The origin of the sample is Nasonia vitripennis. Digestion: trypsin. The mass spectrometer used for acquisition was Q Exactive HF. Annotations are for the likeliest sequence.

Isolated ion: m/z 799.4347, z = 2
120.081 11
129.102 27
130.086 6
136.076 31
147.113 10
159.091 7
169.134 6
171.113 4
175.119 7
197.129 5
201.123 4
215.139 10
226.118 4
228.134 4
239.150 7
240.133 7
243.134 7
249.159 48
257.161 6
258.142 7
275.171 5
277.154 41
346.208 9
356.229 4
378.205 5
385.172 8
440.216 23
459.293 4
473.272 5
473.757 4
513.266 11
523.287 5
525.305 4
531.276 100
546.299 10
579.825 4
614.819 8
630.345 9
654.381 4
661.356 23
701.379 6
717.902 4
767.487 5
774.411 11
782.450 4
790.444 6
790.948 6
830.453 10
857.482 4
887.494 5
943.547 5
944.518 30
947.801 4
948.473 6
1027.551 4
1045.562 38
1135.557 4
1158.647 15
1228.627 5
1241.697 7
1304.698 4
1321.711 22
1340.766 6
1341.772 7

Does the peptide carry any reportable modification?
No, none to report.

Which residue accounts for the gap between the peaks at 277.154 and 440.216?
Spacing 163.062 -> tyrosine (Y), residue mass 163.063.

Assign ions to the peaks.
  147.113 y1
  546.299 y4
  774.411 y6
  887.494 y7
  944.518 y8
  1045.562 y9
  523.287 y9(2+)
  1158.647 y10
  579.825 y10(2+)
  1321.711 y11
  661.356 y11(2+)
  717.902 y12(2+)
  277.154 b2
  440.216 b3
  129.102 y1-H2O
  130.086 y1-NH3
  258.142 y2-H2O
  1027.551 y9-H2O
  1304.698 b11-H2O
  249.159 a2
  171.113 internal-GL
  197.129 internal-LT-H2O
  215.139 internal-LT
  378.205 internal-YLT
  136.076 Y immonium

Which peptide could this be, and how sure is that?
1) YIYLTGLLDRNEK, probability 0.99
Probable co-eluting peptide: KQVGQLIGQWLAQK, charge 2, m/z 798.97; its peaks: b2 257.161, y2 275.171, y3 346.208, b3 356.229, y4 459.293, y7 830.453, y11 1241.697, y12 1340.766